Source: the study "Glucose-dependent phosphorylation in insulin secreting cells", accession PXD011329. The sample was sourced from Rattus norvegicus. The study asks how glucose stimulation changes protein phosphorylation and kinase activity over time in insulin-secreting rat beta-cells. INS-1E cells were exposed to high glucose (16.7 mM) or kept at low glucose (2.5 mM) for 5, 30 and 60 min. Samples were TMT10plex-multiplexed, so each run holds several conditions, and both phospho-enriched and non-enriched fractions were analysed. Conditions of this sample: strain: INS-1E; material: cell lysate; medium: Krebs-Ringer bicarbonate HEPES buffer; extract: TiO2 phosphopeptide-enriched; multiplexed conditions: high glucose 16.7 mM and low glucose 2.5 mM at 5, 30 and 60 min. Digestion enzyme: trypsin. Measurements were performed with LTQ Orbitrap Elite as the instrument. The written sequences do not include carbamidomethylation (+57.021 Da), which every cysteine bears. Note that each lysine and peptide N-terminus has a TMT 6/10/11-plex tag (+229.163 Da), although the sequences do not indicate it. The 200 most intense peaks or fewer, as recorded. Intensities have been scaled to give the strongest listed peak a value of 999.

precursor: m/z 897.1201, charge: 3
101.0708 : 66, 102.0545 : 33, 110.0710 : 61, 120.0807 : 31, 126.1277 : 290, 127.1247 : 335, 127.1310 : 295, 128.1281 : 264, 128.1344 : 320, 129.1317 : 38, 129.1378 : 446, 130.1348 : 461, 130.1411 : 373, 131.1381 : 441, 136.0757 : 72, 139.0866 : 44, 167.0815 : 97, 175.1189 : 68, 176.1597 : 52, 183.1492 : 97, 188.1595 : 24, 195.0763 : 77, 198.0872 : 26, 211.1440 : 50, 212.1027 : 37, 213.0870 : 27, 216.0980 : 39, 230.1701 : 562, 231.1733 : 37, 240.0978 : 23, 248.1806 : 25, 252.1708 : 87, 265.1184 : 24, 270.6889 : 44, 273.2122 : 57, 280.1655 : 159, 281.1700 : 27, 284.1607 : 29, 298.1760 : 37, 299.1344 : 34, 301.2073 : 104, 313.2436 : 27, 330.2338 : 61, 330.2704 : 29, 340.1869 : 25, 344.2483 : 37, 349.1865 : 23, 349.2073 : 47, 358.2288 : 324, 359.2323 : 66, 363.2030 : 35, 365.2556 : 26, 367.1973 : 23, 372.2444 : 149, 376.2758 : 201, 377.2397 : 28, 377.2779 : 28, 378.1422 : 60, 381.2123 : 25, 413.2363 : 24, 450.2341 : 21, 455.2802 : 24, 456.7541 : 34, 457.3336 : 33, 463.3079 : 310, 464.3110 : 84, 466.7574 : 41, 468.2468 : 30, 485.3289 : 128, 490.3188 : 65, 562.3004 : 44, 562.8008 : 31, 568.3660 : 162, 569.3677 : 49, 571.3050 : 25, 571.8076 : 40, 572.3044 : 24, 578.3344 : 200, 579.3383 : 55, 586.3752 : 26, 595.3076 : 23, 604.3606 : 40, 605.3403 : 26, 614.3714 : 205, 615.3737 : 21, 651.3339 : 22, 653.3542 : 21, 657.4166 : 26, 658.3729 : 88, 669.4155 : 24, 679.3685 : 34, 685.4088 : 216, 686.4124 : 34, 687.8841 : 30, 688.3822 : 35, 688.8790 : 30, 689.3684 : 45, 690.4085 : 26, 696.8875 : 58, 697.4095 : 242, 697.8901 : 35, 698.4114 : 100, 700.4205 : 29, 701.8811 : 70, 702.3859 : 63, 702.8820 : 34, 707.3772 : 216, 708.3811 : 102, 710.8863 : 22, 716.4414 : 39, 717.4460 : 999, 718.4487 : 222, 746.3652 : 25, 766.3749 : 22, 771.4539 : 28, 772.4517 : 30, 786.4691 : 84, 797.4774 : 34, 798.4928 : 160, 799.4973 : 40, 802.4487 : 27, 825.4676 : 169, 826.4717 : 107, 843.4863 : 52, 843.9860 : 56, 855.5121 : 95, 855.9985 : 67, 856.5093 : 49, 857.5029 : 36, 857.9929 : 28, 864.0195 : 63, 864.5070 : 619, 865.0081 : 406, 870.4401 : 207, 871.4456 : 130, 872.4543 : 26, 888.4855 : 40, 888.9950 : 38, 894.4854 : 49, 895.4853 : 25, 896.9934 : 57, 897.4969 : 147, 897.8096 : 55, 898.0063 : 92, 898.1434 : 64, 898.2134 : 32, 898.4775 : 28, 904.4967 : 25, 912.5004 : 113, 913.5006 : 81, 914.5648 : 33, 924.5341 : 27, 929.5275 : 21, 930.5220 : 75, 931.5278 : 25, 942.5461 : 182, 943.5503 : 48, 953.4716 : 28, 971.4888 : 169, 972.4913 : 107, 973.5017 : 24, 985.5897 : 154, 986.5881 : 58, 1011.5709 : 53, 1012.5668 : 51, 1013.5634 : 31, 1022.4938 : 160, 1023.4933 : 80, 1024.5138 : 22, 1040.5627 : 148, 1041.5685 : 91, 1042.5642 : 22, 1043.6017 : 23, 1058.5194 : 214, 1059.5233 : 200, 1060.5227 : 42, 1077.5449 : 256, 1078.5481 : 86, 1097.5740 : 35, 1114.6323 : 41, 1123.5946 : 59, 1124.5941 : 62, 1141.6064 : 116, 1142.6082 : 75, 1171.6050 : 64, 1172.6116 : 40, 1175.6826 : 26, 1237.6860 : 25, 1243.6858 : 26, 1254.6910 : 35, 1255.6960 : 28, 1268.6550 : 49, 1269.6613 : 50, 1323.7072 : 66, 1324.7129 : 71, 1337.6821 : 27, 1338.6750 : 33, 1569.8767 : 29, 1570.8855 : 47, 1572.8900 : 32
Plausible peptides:
1) QPLEQSQTIS(ph)PLSTYEDSK: 99%
Modified residues: phosphorylation on S10; Bonds covered: 18 of 18; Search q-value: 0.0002; Precursor neutral mass: 2688.338 Da
Marked peaks:
376.2758  y1
463.3079  y2
578.3344  y3
707.3772  y4
870.4401  y5
971.4888  y6
1058.5194  y7
1171.6050  y8
1268.6550  y9
358.2288  b1
455.2802  b2
568.3660  b3
697.4095  b4
825.4676  b5
912.5004  b6
1040.5627  b7
1141.6064  b8
1254.6910  b9
689.3684  y4-H2O
953.4716  y6-H2O
1337.6821  y10-H3PO4
894.4854  b6-H2O
1123.5946  b8-H2O
1323.7072  b10-H3PO4
330.2338  a1
669.4155  a4
797.4774  a5
1012.5668  a7
280.1655  int(PLS-H2O)
298.1760  int(PLS)
340.1869  int(PLE)
378.1422  int(IS(ph)P)
468.2468  int(PLEQ)
101.0708  imm. Q
102.0545  imm. E
136.0757  imm. Y
230.1701  tag ion
126.1277  reporter ion
127.1247  reporter ion
127.1310  reporter ion
128.1281  reporter ion
128.1344  reporter ion
129.1317  reporter ion
129.1378  reporter ion
130.1348  reporter ion
130.1411  reporter ion
131.1381  reporter ion
231.1733  tag ion M+1
281.1700  int(PLS-H2O) M+1
359.2323  b1 M+1
377.2779  y1 M+1
464.3110  y2 M+1
569.3677  b3 M+1
579.3383  y3 M+1
698.4114  b4 M+1
708.3811  y4 M+1
826.4717  b5 M+1
871.4456  y5 M+1
872.4543  y5 M+2
895.4853  b6-H2O M+1
913.5006  b6 M+1
972.4913  y6 M+1
973.5017  y6 M+2
1013.5634  a7 M+1
1041.5685  b7 M+1
1042.5642  b7 M+2
1059.5233  y7 M+1
1060.5227  y7 M+2
1124.5941  b8-H2O M+1
1142.6082  b8 M+1
1172.6116  y8 M+1
1255.6960  b9 M+1
1269.6613  y9 M+1
1324.7129  b10-H3PO4 M+1
1338.6750  y10-H3PO4 M+1